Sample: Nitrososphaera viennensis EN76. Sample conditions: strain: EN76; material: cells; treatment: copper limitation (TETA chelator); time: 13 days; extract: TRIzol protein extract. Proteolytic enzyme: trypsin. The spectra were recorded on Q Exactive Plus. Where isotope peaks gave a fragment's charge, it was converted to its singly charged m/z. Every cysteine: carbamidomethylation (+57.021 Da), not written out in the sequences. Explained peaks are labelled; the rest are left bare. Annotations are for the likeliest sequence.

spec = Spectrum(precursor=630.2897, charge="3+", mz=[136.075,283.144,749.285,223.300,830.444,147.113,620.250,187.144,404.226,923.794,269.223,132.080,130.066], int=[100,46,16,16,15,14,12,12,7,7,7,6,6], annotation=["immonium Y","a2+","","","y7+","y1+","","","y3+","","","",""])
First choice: FYGFDYHEPSIEWAK
Conf.: 0.60
Measured neutral mass: 1887.847 Da